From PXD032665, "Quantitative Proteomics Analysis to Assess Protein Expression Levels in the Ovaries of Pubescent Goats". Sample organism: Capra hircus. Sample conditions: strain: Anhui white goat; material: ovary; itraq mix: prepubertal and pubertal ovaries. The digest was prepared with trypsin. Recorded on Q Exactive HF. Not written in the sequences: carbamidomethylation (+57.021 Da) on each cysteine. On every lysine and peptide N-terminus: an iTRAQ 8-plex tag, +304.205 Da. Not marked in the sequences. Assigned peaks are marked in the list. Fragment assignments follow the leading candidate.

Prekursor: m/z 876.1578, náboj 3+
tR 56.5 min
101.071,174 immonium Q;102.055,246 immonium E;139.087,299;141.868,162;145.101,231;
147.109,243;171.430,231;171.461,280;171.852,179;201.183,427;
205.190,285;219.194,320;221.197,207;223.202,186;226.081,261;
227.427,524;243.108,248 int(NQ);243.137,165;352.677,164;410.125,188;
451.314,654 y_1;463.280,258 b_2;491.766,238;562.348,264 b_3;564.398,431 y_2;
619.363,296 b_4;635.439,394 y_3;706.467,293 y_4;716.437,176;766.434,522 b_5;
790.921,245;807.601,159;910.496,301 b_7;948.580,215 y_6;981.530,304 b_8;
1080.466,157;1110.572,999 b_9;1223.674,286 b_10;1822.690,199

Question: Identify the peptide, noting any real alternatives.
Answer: GTVGFSGAELENLVNQAALK 99%

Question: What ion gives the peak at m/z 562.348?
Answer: That peak, m/z 562.348, is b_3: the first 3 residues (GTV), charge 1+.

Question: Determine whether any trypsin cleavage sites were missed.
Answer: Zero.

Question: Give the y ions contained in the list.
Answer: y1, y2, y3, y4 and y6.